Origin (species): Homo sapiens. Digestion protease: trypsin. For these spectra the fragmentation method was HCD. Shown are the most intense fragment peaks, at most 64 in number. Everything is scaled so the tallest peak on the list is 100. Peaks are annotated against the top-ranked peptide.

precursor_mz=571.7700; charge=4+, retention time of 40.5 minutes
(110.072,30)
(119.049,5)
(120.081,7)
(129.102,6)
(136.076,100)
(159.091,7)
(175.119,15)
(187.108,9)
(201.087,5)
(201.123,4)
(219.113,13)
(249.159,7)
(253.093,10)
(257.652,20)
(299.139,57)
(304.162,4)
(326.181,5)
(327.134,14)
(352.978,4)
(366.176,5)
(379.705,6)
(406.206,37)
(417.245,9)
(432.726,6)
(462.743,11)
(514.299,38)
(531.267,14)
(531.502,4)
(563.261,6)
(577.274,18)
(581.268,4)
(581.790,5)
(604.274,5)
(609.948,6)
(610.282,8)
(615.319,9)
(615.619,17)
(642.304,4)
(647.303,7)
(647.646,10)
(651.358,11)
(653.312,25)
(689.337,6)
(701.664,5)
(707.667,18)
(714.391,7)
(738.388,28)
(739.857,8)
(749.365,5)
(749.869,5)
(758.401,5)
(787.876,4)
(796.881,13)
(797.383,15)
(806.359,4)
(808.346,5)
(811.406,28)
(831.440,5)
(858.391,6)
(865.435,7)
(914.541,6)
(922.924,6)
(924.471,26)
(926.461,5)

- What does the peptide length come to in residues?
  18 residues.

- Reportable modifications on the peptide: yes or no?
  No, there is none to report.

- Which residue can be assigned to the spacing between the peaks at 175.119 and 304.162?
  Difference 129.043, in line with glutamate (E) (residue mass 129.043).

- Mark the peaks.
  175.119 y1 +R | 304.162 y2 +E | 417.245 y3 +L | 514.299 y4 +P | 257.652 y4^2 | 651.358 y5 +H | 326.181 y5^2 | 738.388 y6 +S | 924.471 y7 +W | 531.267 y8^2 +H | 581.790 y9^2 +T | 689.337 y11^2 +NT | 739.857 y12^2 +T | 796.881 y13^2 +N | 577.274 y14^3 +H | 922.924 y15^2 +D | 615.619 y15^3 | 653.312 y16^3 +I | 707.667 y17^3 +Y | 327.134 b2 +YY | 787.876 y13-H2O^2 | 808.346 b13-H2O^2 | 299.139 a2 | 253.093 int(DH) | 366.176 int(IDH) | 110.072 H immonium | 136.076 Y immonium | 159.091 W immonium | 797.383 y13^2 13C

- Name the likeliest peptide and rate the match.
  1. YYIDHNTNTTHWSHPLER 99%

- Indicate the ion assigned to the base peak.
  The peak at m/z 136.076 is assigned to Y immonium, which represents the immonium ion of tyrosine.

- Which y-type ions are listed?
  y1, y2, y3, y4, y5, y6, y7, y8, y9, y11, y12, y13, y14, y15, y16 and y17.

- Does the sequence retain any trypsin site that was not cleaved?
  Count: 0.